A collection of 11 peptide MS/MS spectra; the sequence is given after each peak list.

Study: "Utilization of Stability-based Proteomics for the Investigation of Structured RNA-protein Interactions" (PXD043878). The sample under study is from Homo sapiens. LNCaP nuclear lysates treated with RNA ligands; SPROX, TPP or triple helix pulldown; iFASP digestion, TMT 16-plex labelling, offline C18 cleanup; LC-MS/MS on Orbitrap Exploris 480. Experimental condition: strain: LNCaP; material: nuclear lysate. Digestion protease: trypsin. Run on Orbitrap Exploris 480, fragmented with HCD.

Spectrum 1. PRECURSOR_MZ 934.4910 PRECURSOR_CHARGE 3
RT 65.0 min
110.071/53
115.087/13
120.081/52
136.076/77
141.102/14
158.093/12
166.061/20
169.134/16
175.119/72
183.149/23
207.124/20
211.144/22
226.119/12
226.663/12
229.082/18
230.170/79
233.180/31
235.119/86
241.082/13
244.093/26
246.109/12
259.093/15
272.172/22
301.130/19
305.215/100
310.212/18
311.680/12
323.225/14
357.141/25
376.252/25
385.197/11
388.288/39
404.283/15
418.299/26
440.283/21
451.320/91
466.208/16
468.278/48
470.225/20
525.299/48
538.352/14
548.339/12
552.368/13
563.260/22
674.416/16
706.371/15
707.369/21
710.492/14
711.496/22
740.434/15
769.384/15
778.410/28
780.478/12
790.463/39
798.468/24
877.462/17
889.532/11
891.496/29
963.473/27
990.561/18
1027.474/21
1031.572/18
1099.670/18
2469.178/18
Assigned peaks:
cleaved tag: 305.215
imm Y: 136.076
imm H: 110.071
imm F: 120.081
b2: 525.299
b1: 468.278
int. IEK[+304.2071]D: 790.463
b6-CH4SO: 963.473
y4: 563.260
b6: 1027.474
a1: 440.283
int. PLV: 310.212
y3: 466.208
b4: 769.384
Assignment: [+304.2071]-YGPM[+15.9949]EEPLVIEK[+304.2071]DLPHYF
ID confidence: very likely
Chemical formula: C119[13C]14H199N23[15N]4O36S | From protein: Phospholipid hydroperoxide glutathione peroxidase GPX4 (GPX4, P36969) | Neutral mass: 2800.451 Da

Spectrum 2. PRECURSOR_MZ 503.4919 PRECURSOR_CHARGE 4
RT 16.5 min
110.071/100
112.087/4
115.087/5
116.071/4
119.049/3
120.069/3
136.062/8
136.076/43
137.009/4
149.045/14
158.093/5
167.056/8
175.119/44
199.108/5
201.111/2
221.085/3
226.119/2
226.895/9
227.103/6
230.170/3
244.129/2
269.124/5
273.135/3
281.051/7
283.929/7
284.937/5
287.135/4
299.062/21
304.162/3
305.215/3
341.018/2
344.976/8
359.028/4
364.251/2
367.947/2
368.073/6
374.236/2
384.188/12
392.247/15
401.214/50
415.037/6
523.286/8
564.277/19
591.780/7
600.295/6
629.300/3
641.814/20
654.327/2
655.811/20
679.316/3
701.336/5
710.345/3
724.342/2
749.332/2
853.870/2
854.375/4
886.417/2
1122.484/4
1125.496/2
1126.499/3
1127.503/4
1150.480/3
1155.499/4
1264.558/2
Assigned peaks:
imm H: 110.071
y3: 401.214
y1: 175.119
imm Y: 136.076
b9++: 655.811
y4: 564.277
b1: 392.247
y3-NH3: 384.188
b2: 523.286
b8++: 591.780
int. PE: 227.103
int. PE-CO: 199.108
y1-NH3: 158.093
y5: 701.336
imm R-NH3: 112.087
y2-NH3: 287.135
y2: 304.162
y11++: 679.316
cleaved tag: 305.215
b3: 654.327
b10++: 724.342
y3++: 201.111
a1: 364.251
y7: 886.417
Assignment: [+304.2071]-SMMGEREGQHYPER
ID confidence: near certain
Chemical formula: C77[13C]7H132N24[15N]2O27S2 | From protein: Scaffold attachment factor B1 (SAFB, Q15424) | Neutral mass: 2009.938 Da

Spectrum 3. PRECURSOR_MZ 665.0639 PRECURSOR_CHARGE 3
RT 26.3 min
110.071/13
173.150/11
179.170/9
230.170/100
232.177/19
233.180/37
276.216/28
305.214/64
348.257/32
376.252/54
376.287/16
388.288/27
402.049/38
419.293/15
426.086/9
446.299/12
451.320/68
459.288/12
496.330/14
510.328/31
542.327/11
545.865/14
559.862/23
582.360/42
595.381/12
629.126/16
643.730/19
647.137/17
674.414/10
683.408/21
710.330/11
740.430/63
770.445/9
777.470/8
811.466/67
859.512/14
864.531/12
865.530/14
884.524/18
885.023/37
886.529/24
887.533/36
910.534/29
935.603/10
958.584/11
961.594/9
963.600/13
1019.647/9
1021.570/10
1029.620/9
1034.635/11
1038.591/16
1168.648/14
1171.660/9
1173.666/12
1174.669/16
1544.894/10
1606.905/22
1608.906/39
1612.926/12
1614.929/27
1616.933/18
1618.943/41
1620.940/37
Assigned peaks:
y1: 451.320
y5: 811.466
cleaved tag: 305.214
y4: 740.430
b1: 376.252
y2: 582.360
a1: 348.257
y6: 910.534
y3: 683.408
prec-CH4SO+++: 643.730
y7: 1038.591
b2-CH4SO: 459.288
b4++: 542.327
y7-NH3: 1021.570
b4-CH4SO: 1019.647
Assignment: [+304.2071]-AM[+15.9949]K[+304.2071]QVAGTMK[+304.2071]
ID confidence: near certain
Chemical formula: C68[13C]21H156N16[15N]6O23S2 | From protein: ATP synthase F(1) complex subunit alpha, mitochondrial (ATP5F1A, P25705) | Neutral mass: 1992.170 Da

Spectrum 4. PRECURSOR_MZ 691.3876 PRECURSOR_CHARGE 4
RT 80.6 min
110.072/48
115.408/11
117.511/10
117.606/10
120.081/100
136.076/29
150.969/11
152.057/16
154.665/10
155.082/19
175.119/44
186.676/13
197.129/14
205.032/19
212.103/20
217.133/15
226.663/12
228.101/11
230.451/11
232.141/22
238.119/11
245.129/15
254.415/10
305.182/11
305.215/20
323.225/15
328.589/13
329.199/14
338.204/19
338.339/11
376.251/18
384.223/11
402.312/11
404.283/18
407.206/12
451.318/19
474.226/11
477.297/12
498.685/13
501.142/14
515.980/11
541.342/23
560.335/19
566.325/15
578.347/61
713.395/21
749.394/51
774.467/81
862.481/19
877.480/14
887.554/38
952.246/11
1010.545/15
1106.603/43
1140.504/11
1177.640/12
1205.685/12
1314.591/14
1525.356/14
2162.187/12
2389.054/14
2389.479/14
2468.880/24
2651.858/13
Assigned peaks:
imm F: 120.081
b5: 774.467
b3: 578.347
y6: 749.394
y1: 175.119
y9: 1106.603
b6: 887.554
cleaved tag: 305.215
int. GPG: 212.103
y7: 862.481
b3-H2O: 560.335
b1: 376.251
y10: 1177.640
b2: 477.297
Assignment: [+304.2071]-ATTPVIMVGPGTGVAPFIGFIQER
ID confidence: very likely
Chemical formula: C121[13C]7H205N29[15N]2O34S | From protein: NADPH--cytochrome P450 reductase (POR, P16435) | Neutral mass: 2761.521 Da

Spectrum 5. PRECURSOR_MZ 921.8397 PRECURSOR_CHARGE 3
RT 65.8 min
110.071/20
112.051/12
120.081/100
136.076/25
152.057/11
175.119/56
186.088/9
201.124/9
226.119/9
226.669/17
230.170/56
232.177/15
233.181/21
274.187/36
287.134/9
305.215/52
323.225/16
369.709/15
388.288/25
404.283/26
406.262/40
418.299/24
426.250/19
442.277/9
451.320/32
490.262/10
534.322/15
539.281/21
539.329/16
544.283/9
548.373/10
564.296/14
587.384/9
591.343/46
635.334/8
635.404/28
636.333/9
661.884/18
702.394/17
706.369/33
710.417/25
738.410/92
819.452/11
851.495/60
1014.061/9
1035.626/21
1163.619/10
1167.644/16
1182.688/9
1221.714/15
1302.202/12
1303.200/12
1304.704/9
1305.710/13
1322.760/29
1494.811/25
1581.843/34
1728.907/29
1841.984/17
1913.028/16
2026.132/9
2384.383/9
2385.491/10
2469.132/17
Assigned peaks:
imm F: 120.081
b4: 738.410
b5: 851.495
y1: 175.119
cleaved tag: 305.215
b3: 591.343
b1: 406.262
y2: 274.187
y12: 1581.843
y9: 1322.760
y11: 1494.811
a4: 710.417
b7: 1035.626
y9++: 661.884
y15: 1913.028
b2: 534.322
y8: 1221.714
y4: 490.262
int. QG: 186.088
y16: 2026.132
b8: 1182.688
Assignment: [+304.2071]-TQGFLALFSGDTGEIK[+304.2071]SEVR
ID confidence: near certain
Chemical formula: C111[13C]14H201N27[15N]4O38 | From protein: RuvB-like 2 (RUVBL2, Q9Y230) | Neutral mass: 2762.497 Da

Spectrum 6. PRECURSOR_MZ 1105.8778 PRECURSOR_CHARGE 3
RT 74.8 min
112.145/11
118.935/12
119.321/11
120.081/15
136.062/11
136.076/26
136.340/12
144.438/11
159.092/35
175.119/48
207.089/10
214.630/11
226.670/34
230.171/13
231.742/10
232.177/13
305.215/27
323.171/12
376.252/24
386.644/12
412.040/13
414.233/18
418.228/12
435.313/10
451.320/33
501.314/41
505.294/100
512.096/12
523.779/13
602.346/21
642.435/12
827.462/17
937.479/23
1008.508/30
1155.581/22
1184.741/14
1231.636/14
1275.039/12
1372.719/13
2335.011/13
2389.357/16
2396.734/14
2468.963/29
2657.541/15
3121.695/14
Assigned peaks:
b2: 505.294
y1: 175.119
y4: 501.314
imm W: 159.092
y9: 1008.508
cleaved tag: 305.215
imm Y: 136.076
b1: 376.252
y8: 937.479
y10: 1155.581
b3: 602.346
b5: 827.462
imm F: 120.081
b9: 1231.636
int. PPQ: 323.171
Assignment: [+304.2071]-AEPPQCTSLAWSADGQTLFAGYTDNLVR
ID confidence: very likely
Chemical formula: C140[13C]7H224N36[15N]2O47S | From protein: Small ribosomal subunit protein RACK1 (RACK1, P63244) | Neutral mass: 3314.612 Da

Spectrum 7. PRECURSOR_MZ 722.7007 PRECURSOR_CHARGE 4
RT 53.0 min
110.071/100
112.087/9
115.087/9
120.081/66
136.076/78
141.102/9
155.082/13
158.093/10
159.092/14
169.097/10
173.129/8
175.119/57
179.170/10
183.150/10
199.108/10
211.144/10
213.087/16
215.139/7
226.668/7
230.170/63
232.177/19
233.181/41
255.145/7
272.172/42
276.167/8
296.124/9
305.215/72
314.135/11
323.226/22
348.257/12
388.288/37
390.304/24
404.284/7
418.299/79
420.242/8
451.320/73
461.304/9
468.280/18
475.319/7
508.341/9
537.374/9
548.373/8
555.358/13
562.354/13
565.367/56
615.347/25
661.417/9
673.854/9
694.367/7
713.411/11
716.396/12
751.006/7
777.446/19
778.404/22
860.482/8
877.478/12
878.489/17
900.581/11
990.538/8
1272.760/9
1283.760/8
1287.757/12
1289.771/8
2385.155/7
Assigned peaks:
b1: 418.299
y1: 451.320
cleaved tag: 305.215
imm F: 120.081
b2: 565.367
a1: 390.304
b4: 777.446
b5: 878.489
int. PDT: 314.135
y8++: 900.581
int. PDT-H2O: 296.124
a2: 537.374
b9: 1272.760
b5-H2O: 860.482
y5++: 751.006
Assignment: [+304.2071]-LFPDTPLALDANK[+304.2071]K[+304.2071]K[+304.2071]
ID confidence: near certain
Chemical formula: C109[13C]28H227N23[15N]8O34 | From protein: Interleukin enhancer-binding factor 3 (ILF3, Q12906) | Neutral mass: 2886.774 Da

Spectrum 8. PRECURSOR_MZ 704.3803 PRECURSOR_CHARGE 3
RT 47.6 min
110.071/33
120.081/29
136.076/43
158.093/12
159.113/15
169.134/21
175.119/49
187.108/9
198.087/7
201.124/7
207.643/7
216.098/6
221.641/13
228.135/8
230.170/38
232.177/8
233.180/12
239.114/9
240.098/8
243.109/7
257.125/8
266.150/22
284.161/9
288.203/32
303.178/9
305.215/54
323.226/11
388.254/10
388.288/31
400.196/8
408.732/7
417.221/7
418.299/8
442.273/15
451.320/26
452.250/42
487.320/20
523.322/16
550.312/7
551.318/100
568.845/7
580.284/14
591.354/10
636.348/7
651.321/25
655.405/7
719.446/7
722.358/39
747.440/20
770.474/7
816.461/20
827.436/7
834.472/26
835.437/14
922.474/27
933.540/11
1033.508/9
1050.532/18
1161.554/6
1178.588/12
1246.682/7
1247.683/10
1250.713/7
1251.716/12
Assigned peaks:
b2: 551.318
cleaved tag: 305.215
y1: 175.119
imm Y: 136.076
b1: 452.250
y6: 722.358
y8: 922.474
b5: 834.472
y5: 651.321
int. PVS-H2O: 266.150
b4: 747.440
b5-H2O: 816.461
b2-CH4SO: 487.320
y9: 1050.532
a2: 523.322
int. VS-CO: 159.113
y7: 835.437
y4: 580.284
y10: 1178.588
y1-NH3: 158.093
b6: 933.540
y2: 303.178
int. PVS: 284.161
y9-NH3: 1033.508
int. VS: 187.108
int. QQ: 257.125
y3-NH3: 400.196
int. VQ: 228.135
a4: 719.446
int. SL: 201.124
b5-CH4SO: 770.474
y3: 417.221
int. NQ: 243.109
int. QS-H2O: 198.087
int. QS: 216.098
Assignment: [+304.2071]-M[+15.9949]VPVSVQQSLAAYNQR
ID confidence: near certain
Chemical formula: C85[13C]7H152N24[15N]2O28S | From protein: Programmed cell death 6-interacting protein (PDCD6IP, Q8WUM4) | Neutral mass: 2110.119 Da

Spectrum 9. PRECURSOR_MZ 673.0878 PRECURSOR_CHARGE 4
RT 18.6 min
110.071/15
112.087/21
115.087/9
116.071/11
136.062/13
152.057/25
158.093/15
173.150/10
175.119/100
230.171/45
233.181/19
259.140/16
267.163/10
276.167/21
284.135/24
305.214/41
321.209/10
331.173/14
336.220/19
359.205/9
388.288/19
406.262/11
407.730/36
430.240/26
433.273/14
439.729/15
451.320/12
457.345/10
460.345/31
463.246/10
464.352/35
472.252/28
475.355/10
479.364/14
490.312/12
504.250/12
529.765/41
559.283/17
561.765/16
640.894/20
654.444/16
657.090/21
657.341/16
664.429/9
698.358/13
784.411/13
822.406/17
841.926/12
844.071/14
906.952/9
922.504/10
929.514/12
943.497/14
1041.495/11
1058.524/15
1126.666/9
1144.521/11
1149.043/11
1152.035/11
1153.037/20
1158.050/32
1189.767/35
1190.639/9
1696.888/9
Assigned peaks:
y1: 175.119
cleaved tag: 305.214
y9-CH4SO++: 529.765
y7-CH4SO++: 407.730
y8-CH4SO++: 472.252
y4-CH4SO: 430.240
prec-CH4SO++++: 657.090
y2: 276.167
imm R-NH3: 112.087
y5-CH4SO: 559.283
y2-NH3: 259.140
y9++: 561.765
prec-CH4SO++++ isotope: 657.341
y9-CH4SO: 1058.524
y7++: 439.729
y1-NH3: 158.093
y8-CH4SO: 943.497
b1: 433.273
b8++: 784.411
b9++: 841.926
b3++: 490.312
y8++: 504.250
y3-CH4SO: 359.205
Assignment: [+304.2071]-QK[+304.2071]NTNEEDDEVREAM[+15.9949]TR
ID confidence: very likely
Chemical formula: C96[13C]14H183N29[15N]4O42S | From protein: Double-strand break repair protein MRE11 (MRE11, P49959) | Neutral mass: 2688.322 Da

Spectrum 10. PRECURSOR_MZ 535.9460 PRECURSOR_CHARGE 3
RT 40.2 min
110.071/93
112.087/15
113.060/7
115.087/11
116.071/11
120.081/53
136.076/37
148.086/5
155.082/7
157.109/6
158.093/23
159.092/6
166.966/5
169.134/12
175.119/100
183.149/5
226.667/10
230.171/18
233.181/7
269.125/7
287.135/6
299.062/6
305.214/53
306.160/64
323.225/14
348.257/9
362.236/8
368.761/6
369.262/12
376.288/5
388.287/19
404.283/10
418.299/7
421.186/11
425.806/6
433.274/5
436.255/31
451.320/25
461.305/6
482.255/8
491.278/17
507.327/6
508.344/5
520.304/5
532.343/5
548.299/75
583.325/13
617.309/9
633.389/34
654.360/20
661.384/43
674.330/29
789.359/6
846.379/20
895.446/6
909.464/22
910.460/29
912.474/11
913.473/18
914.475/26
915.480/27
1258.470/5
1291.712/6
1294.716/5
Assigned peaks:
y1: 175.119
b3: 548.299
y2: 306.160
cleaved tag: 305.214
b4: 661.384
a4: 633.389
y6: 674.330
y1-NH3: 158.093
y8: 846.379
b2: 491.278
imm R-NH3: 112.087
y3: 421.186
y5: 617.309
b1: 362.236
y1-H2O: 157.109
y7: 789.359
a3: 520.304
Assignment: [+304.2071]-GEGLVGDGPVDMR
ID confidence: near certain
Chemical formula: C61[13C]7H113N17[15N]2O23S | From protein: Transcriptional repressor p66-alpha (GATAD2A, Q86YP4) | Neutral mass: 1604.816 Da

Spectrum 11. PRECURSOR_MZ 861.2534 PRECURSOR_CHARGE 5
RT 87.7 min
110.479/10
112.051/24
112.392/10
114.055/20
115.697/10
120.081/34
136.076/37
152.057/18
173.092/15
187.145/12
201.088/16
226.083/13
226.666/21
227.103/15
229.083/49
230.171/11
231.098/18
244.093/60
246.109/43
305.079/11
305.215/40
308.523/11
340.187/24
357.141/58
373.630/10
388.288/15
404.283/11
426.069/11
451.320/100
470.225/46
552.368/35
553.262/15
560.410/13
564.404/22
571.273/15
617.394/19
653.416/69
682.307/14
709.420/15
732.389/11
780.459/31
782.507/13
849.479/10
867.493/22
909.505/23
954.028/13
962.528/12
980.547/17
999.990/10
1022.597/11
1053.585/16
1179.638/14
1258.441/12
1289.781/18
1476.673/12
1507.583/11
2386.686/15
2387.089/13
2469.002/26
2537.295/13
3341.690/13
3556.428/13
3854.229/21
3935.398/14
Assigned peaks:
y1: 451.320
y3: 653.416
b3: 357.141
b2: 229.083
b4: 470.225
cleaved tag: 305.215
y2: 552.368
imm F: 120.081
int. AEFK[+304.2071]: 780.459
b1: 114.055
a2: 201.088
y14++: 1053.585
int. EFK[+304.2071]: 709.420
b5-H2O: 553.262
b5: 571.273
b6-H2O: 682.307
Assignment: [+42.0106]-ADQLTEEQIAEFK[+304.2071]EAFSLFDK[+304.2071]DGDGTITTK[+304.2071]
ID confidence: very likely
Chemical formula: C173[13C]21H304N38[15N]6O64 | From protein: Calmodulin-1 (CALM1, P0DP23) | Neutral mass: 4301.231 Da